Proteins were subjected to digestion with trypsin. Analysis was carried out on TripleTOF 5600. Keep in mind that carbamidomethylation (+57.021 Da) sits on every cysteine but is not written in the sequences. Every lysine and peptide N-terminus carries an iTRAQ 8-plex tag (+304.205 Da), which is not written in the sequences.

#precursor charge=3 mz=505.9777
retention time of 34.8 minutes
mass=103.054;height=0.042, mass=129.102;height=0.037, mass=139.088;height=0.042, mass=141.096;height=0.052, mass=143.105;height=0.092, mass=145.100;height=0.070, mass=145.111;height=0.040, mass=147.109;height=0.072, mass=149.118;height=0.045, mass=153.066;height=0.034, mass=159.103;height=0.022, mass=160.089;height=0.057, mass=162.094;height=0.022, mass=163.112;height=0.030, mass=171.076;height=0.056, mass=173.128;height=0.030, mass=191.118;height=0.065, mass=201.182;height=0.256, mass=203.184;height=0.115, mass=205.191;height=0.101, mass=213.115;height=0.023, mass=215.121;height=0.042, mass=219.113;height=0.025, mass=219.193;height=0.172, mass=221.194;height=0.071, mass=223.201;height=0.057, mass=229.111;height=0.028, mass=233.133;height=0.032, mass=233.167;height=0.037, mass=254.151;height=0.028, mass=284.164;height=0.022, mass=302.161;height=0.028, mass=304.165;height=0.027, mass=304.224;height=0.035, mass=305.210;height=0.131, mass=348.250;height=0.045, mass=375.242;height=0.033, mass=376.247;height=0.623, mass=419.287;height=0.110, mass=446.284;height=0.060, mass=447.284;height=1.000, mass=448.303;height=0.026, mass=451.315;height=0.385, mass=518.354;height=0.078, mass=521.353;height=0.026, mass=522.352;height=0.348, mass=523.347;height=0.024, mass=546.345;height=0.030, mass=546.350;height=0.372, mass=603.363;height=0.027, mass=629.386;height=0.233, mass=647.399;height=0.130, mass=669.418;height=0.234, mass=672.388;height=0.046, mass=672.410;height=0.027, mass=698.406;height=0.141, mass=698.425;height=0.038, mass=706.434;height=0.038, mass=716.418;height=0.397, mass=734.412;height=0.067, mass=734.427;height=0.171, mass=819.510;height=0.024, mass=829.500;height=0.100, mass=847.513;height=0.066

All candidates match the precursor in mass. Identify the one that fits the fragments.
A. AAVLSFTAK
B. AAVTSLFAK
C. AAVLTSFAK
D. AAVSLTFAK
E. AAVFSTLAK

Answer B: AAVTSLFAK. The number of matched b and y ions is 5 for A, 9 for B, 7 for C, 7 for D and 5 for E.

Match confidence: firm, 99%
Peak assignments:
191.118	FA-CO internal
219.113	FA internal
305.210	whole tag
348.250	a1
376.247	b1
419.287	a2
447.284	b2
451.315	y1
518.354	a3
522.352	y2
546.350	b3
629.386	b4-H2O
647.399	b4
669.418	y3
706.434	a5
716.418	b5-H2O
734.427	b5
829.500	b6-H2O
847.513	b6